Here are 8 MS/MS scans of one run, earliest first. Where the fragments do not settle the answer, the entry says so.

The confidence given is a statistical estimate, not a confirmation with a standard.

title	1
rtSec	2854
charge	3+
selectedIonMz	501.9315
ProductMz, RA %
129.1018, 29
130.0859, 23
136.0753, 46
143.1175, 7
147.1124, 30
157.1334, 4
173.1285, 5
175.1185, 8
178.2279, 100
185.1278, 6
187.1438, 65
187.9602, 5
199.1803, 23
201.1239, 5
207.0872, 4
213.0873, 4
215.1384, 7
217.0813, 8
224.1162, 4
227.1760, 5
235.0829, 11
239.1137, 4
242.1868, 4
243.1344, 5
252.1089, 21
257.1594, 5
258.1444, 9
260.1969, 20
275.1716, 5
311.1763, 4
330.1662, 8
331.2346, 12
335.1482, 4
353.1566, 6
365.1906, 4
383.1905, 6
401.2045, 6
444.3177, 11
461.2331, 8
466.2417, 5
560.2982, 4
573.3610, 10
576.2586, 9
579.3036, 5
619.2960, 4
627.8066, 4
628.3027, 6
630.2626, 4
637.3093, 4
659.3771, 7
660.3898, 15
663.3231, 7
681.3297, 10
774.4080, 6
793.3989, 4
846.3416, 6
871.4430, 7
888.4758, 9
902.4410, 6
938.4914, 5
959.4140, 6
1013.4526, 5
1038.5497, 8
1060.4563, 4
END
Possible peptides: {"TLNHTNYSELALK": "99%"}
Chemical formula: C66H106N18O22 | Mass error: -0.2 ppm | Cleavages seen: 9 of 12 | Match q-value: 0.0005
Identified fragments: 147.1124 -> y1+ | 260.1969 -> y2+ | 331.2346 -> y3+ | 444.3177 -> y4+ | 573.3610 -> y5+ | 660.3898 -> y6+ | 1038.5497 -> y9+ | 215.1384 -> b2+ | 466.2417 -> b4+ | 681.3297 -> b6+ | 1060.4563 -> b9+ | 129.1018 -> y1-H2O+ | 130.0859 -> y1-NH3+ | 242.1868 -> y2-H2O+ | 579.3036 -> y10-H2O++ | 311.1763 -> b3-H2O+ | 663.3231 -> b6-H2O+ | 187.1438 -> a2+ | 157.1334 -> int(LA-CO) | 185.1278 -> int(LA) | 217.0813 -> int(SE) | 224.1162 -> int(NH-CO) | 239.1137 -> int(HT) | 243.1344 -> int(EL) | 252.1089 -> int(NH) | 330.1662 -> int(SEL) | 335.1482 -> int(NHT-H2O) | 353.1566 -> int(NHT) | 365.1906 -> int(LNH) | 401.2045 -> int(SELA) | 136.0753 -> immonium Y

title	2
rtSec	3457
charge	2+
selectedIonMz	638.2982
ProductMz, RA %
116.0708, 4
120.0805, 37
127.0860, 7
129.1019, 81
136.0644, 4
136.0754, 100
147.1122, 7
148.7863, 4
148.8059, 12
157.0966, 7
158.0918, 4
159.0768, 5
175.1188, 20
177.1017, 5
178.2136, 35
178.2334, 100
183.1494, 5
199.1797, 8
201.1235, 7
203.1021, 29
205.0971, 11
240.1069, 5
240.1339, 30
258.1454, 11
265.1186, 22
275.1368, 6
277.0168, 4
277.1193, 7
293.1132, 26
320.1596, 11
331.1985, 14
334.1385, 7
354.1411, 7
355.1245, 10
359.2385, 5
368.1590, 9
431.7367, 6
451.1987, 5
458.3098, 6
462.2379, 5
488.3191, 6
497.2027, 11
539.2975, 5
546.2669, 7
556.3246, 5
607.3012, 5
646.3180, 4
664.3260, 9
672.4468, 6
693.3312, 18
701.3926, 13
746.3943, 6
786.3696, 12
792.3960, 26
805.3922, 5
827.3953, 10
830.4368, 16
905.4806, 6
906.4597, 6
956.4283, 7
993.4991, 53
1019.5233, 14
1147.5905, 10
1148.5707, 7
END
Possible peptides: {"GVYEYGFEKPS": "90%"}
Chemical formula: C60H82N12O19 | Mass error: -0.1 ppm | Cleavages seen: 7 of 10 | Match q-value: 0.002
Identified fragments: 203.1021 -> y2+ | 331.1985 -> y3+ | 607.3012 -> y5+ | 664.3260 -> y6+ | 827.3953 -> y7+ | 956.4283 -> y8+ | 157.0966 -> b2+ | 320.1596 -> b3+ | 646.3180 -> y6-H2O+ | 129.1019 -> a2+ | 334.1385 -> int(GFE) | 368.1590 -> int(YGF) | 497.2027 -> int(EYGF) | 120.0805 -> immonium F | 136.0754 -> immonium Y

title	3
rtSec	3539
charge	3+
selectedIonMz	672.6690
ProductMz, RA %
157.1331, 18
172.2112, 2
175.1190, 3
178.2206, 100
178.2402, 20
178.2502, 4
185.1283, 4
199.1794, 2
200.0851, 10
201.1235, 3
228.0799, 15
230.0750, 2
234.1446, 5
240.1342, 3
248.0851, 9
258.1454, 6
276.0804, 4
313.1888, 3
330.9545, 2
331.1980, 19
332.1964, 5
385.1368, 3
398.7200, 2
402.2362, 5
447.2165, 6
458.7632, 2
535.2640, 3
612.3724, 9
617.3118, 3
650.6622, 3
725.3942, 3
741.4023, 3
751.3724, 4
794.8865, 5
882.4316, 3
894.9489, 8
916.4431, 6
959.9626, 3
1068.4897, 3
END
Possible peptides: {"AINDTESTEKWEPLAPSK": "90%"}
Chemical formula: C88H138N22O32 | Mass error: +0.2 ppm | Cleavages seen: 7 of 17 | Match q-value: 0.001
Identified fragments: 234.1446 -> y2+ | 331.1980 -> y3+ | 402.2362 -> y4+ | 612.3724 -> y6+ | 741.4023 -> y7+ | 751.3724 -> y13++ | 916.4431 -> y16++ | 185.1283 -> b2+ | 313.1888 -> y3-H2O+ | 157.1331 -> a2+

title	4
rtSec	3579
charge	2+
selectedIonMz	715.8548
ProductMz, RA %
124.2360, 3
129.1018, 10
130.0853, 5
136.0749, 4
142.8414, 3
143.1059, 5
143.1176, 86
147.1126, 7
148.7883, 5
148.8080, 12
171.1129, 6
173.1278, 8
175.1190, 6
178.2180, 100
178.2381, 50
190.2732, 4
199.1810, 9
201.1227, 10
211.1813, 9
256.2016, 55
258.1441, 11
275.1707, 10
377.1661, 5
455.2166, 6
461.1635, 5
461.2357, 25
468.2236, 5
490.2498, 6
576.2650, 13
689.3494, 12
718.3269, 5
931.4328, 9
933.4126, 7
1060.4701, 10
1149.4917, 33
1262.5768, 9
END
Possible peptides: {"GISIESQPELDDK": "90%"}
Chemical formula: C60H99N15O25 | Mass error: +1.0 ppm | Cleavages seen: 7 of 12 | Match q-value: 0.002
Identified fragments: 147.1126 -> y1+ | 377.1661 -> y3+ | 490.2498 -> y4+ | 931.4328 -> y8+ | 1060.4701 -> y9+ | 171.1129 -> b2+ | 258.1441 -> b3+ | 129.1018 -> y1-H2O+ | 130.0853 -> y1-NH3+ | 143.1176 -> a2+

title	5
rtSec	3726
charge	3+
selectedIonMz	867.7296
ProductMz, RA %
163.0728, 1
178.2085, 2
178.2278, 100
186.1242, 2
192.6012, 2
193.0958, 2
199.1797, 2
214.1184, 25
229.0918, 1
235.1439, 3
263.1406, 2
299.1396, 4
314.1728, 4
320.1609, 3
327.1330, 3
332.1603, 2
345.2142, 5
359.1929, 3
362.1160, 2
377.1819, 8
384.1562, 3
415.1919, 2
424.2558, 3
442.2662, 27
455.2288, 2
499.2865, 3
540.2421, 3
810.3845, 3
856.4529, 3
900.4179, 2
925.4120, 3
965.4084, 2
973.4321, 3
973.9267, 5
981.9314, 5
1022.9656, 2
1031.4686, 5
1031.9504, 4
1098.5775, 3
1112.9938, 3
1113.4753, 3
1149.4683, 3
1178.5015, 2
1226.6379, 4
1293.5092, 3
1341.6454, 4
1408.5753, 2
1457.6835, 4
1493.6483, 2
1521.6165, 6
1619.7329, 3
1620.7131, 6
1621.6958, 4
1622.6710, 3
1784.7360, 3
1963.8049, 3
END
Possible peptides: {"[+57.0215]-VGYYVNNDYDDEQLREEPPTK": "65%"}
Identified fragments: 345.2142 -> y3+ | 442.2662 -> y4+ | 856.4529 -> y7+ | 1226.6379 -> y10+ | 1341.6454 -> y11+ | 1619.7329 -> y13+ | 810.3845 -> y13++ | 981.9314 -> y16++ | 1031.4686 -> y17++ | 1112.9938 -> y18++ | 214.1184 -> b2+ | 377.1819 -> b3+ | 540.2421 -> b4+ | 424.2558 -> y4-H2O+ | 973.4321 -> y16-NH3++ | 1022.9656 -> y17-NH3++ | 965.4084 -> b8-NH3+ | 186.1242 -> a2+ | 384.1562 -> int(GYY) | 415.1919 -> int(REE) | 973.9267 -> y16-NH3++ isotope

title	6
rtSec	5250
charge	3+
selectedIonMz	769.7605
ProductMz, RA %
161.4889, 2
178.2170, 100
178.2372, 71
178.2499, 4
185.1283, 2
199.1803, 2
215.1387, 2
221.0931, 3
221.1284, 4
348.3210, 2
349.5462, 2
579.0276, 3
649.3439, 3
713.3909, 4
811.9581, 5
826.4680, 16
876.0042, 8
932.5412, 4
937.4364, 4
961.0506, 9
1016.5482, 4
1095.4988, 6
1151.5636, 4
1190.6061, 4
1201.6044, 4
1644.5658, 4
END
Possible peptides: {"AADQGLVILQSPTVGYFRRSK isolated at M+1": "90%"}
Chemical formula: C103H168N30O30 | Cleavages seen: 6 of 20 | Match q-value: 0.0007
Identified fragments: 649.3439 -> y11++ | 713.3909 -> y12++ | 826.4680 -> y14++ | 876.0042 -> y15++ | 932.5412 -> y16++ | 961.0506 -> y17++

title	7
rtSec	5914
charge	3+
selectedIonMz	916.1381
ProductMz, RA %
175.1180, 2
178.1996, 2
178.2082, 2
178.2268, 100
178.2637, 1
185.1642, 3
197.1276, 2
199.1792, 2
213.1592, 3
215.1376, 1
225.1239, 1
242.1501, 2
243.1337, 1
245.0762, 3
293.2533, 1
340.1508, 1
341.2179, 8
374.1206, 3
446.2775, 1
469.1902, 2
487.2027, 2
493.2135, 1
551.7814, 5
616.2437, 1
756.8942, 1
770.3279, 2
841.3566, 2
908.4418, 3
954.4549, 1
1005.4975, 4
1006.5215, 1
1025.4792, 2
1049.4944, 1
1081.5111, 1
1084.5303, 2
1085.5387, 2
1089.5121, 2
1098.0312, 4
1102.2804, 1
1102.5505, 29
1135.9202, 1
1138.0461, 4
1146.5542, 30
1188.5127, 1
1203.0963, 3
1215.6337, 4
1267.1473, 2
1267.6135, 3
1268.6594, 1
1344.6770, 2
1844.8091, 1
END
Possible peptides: {"VIQIPPPRPLC[+57.0215]ASQYALANYAC[+57.0215]SR isolated at M+1": "99%"}
Chemical formula: C121H193N35O34S2 | Cleavages seen: 12 of 23 | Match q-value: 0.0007
Identified fragments: 175.1180 -> y1+ | 493.2135 -> y4+ | 770.3279 -> y6+ | 841.3566 -> y7+ | 954.4549 -> y8+ | 1025.4792 -> y9+ | 1844.8091 -> y16+ | 1049.4944 -> y18++ | 1098.0312 -> y19++ | 1146.5542 -> y20++ | 1203.0963 -> y21++ | 1267.1473 -> y22++ | 213.1592 -> b2+ | 341.2179 -> b3+ | 1089.5121 -> y19-NH3++ | 1138.0461 -> y20-NH3++ | 185.1642 -> a2+

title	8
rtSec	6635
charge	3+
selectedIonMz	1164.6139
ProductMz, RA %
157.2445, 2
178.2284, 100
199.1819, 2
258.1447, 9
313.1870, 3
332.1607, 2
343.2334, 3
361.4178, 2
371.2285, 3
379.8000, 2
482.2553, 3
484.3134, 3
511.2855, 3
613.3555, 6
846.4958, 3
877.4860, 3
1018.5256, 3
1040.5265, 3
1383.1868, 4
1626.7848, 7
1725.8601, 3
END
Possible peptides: {"SGLLLELPSKPTPTPAYVSTYDAAGDEVTKLEK isolated at M+1": "90%"}
Chemical formula: C157H252N36O53 | Cleavages seen: 8 of 32 | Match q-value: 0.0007
Identified fragments: 846.4958 -> y7+ | 1626.7848 -> y15+ | 1725.8601 -> y16+ | 1383.1868 -> y26++ | 258.1447 -> b3+ | 371.2285 -> b4+ | 484.3134 -> b5+ | 613.3555 -> b6+ | 343.2334 -> a4+ | 313.1870 -> int(PSK) | 332.1607 -> int(PAY) | 511.2855 -> int(PSKPT)

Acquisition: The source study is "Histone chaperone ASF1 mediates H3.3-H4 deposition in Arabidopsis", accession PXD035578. The sample was obtained from Arabidopsis thaliana. Co-immunoprecipitation of epitope-tagged ASF1 from young inflorescences; urea digestion with Lys-C and trypsin; C18 desalting; 140 min nano-LC gradient on an in-house ReproSil C18 column; Orbitrap Fusion/Lumos MS/MS. The peptides come from proteins digested with trypsin. Fragmentation mode: HCD.